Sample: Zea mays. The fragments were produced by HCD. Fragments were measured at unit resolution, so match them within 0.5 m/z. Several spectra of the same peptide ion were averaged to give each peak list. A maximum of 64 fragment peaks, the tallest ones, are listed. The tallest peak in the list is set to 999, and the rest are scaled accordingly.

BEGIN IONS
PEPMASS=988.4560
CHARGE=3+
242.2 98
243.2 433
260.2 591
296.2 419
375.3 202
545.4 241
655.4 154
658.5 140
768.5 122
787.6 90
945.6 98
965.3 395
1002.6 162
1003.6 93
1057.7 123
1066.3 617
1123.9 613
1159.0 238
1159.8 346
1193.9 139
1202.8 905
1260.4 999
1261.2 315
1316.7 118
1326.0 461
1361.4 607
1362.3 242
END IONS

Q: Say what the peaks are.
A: 260.2 (y2), 375.3 (y3), 545.4 (y5), 658.5 (y6), 1002.6 (y9), 965.3 (y17(2+)), 1066.3 (y19(2+)), 1123.9 (y20(2+)), 1159.0 (y21(2+)), 1260.4 (y23(2+)), 1326.0 (y24(2+)), 1361.4 (y25(2+)), 243.2 (b2), 242.2 (y2-H2O), 768.5 (y7-H2O), 1193.9 (y22-H2O(2+)), 1316.7 (y24-H2O(2+)), 296.2 (b3-H2O), 1202.8 (y22(2+) or y11), 1003.6 (y9 iso1)

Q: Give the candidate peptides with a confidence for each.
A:
1) EIAMDSADSDLNNRNDEASEQLVADLK: 0.99

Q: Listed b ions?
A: b2.